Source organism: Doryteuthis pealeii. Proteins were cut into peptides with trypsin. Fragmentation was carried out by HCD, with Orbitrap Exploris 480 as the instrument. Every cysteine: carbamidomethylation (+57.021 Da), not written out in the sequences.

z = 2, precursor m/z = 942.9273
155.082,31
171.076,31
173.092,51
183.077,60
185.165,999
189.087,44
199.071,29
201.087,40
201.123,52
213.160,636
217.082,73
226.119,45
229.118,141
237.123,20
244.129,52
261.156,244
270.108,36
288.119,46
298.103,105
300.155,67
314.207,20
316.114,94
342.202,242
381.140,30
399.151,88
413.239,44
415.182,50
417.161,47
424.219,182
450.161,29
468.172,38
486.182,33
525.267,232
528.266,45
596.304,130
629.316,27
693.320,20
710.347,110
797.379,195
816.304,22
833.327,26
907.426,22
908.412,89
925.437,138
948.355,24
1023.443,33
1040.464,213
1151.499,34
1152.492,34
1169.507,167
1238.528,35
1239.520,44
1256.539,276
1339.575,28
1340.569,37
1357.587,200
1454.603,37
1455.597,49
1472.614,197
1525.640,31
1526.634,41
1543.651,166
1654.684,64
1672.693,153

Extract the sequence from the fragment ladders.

Precursor neutral mass is 1883.840 Da (m/z 942.9273, charge state 2+).

Stepping through the y ions from the C-terminus, beginning from water plus a proton (19.018):
y2 261.156: +242.138 = possibly E + L/I, or K + N (order not shown)
y3 424.219: +163.063 = Y
y4 525.267: +101.048 = T
y5 596.304: +71.037 = A
y6 710.347: +114.043 = N
y7 797.379: +87.032 = S
y8 925.437: +128.058 = Q
y9 1040.464: +115.027 = D
y10 1169.507: +129.043 = E
y11 1256.539: +87.032 = S
y12 1357.587: +101.048 = T
y13 1472.614: +115.027 = D
y14 1543.651: +71.037 = A
y15 1672.693: +129.042 = E
The whole peptide (MH+) lies 212.15 above the last y ion, matching possibly L/I + V (order not shown)

The b ions, taken from the N-terminus, build up from a proton (1.007):
b2 213.160: +212.153 = possibly L/I + V (order not shown)
b3 342.202: +129.042 = E
b4 413.239: +71.037 = A
b5 528.266: +115.027 = D
b6 629.316: +101.050 = T

Partial sequence: [gap 212.153]EADTSEDQSNATY[gap 242.138].

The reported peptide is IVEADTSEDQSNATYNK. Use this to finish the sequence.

IV accounts for the 212.153 gap (calc. 212.152).
NK accounts for the 242.138 gap (calc. 242.138).
The peptide's calculated mass is 1883.838 Da.

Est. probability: 99%
Peak labels: 155.082 (int AT-H2O); 171.076 (int TS-H2O); 173.092 (int AT); 183.077 (int EA-H2O); 185.165 (a2+); 189.087 (int TS); 199.071 (int DT-H2O); 201.087 (int EA); 201.123 (int VE-CO); 213.160 (b2+); 217.082 (int DT); 229.118 (int VE); 244.129 (y2-NH3+); 261.156 (y2+); 270.108 (int ADT-H2O); 288.119 (int ADT); 298.103 (int EAD-H2O); 300.155 (int VEA); 314.207 (a3+); 316.114 (int EAD); 342.202 (b3+); 413.239 (b4+); 415.182 (int VEAD); 417.161 (int EADT); 424.219 (y3+); 525.267 (y4+); 528.266 (b5+); 596.304 (y5+); 629.316 (b6+); 693.320 (y6-NH3+); 710.347 (y6+); 797.379 (y7+); 907.426 (y8-H2O+); 908.412 (y8-NH3+); 925.437 (y8+); 1023.443 (y9-NH3+); 1040.464 (y9+); 1151.499 (y10-H2O+); 1169.507 (y10+); 1238.528 (y11-H2O+); 1239.520 (y11-NH3+); 1256.539 (y11+); 1339.575 (y12-H2O+); 1340.569 (y12-NH3+); 1357.587 (y12+); 1454.603 (y13-H2O+); 1455.597 (y13-NH3+); 1472.614 (y13+); 1525.640 (y14-H2O+); 1526.634 (y14-NH3+); 1543.651 (y14+); 1654.684 (y15-H2O+); 1672.693 (y15+)